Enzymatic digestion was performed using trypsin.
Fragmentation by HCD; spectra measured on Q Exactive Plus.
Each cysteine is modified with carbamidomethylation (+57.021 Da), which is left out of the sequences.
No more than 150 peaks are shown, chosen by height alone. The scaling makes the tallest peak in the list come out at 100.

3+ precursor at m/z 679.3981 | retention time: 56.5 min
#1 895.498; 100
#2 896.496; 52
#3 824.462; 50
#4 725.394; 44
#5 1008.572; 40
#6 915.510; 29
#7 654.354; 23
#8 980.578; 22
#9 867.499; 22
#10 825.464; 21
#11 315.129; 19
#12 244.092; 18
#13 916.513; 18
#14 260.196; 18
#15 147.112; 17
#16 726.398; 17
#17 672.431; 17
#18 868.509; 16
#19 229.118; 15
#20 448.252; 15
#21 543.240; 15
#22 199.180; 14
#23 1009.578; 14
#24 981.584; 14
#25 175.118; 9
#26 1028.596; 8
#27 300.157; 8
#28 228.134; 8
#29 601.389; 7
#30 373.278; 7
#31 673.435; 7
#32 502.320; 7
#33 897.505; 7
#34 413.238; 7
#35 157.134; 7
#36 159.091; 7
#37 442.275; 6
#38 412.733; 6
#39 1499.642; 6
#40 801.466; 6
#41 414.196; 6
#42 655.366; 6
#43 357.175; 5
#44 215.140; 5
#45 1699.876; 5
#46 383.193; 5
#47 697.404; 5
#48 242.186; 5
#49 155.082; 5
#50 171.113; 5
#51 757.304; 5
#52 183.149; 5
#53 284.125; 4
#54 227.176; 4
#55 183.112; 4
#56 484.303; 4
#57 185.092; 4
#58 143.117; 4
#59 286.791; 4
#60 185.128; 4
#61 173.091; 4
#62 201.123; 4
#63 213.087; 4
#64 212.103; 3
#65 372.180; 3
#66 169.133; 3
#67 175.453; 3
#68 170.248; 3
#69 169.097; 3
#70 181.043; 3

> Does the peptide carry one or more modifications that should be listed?
The answer is no.

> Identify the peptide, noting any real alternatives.
ATLRPDAVAILNEAVEILK
Confidence: 0.99
Other contenders: none found

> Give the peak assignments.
[(147.112, "y(1)"), (260.196, "y(2)"), (373.278, "y(3)"), (502.320, "y(4)"), (601.389, "y(5)"), (672.431, "y(6)"), (801.466, "y(7)"), (915.510, "y(8)"), (1028.596, "y(9)"), (173.091, "b(2)"), (442.275, "b(4)"), (654.354, "b(6)"), (725.394, "b(7)"), (824.462, "b(8)"), (412.733, "b(8)^2"), (895.498, "b(9)"), (448.252, "b(9)^2"), (1008.572, "b(10)"), (242.186, "y(2)-H2O"), (867.499, "y(16)-NH3^2"), (155.082, "b(2)-H2O"), (980.578, "a(10)"), (143.117, "internal AV-CO"), (157.134, "internal AI-CO"), (171.113, "internal AV"), (185.092, "internal PD-CO"), (185.128, "internal AI"), (199.180, "internal IL-CO"), (201.123, "internal VE-CO"), (213.087, "internal PD"), (215.140, "internal TL"), (227.176, "internal IL"), (228.134, "internal LN"), (229.118, "internal VE"), (244.092, "internal NE"), (284.125, "internal PDA"), (300.157, "internal EAV"), (315.129, "internal NEA"), (357.175, "internal LNE"), (383.193, "internal PDAV"), (413.238, "internal AVEI"), (414.196, "internal NEAV"), (673.435, "y(6) M+1"), (726.398, "b(7) M+1"), (825.464, "b(8) M+1"), (896.496, "b(9) M+1"), (897.505, "b(9) M+2"), (916.513, "y(8) M+1"), (981.584, "a(10) M+1"), (1009.578, "b(10) M+1")]

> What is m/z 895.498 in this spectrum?
Ion b(9) is the peak at m/z 895.498: the first 9 residues (ATLRPDAVA), charge 1+.

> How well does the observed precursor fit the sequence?
Using the theoretical m/z of 679.3965, one obtains an error of +2.3 ppm.

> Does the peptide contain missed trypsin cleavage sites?
There are none.

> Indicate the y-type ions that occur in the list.
y1, y2, y3, y4, y5, y6, y7, y8 and y9.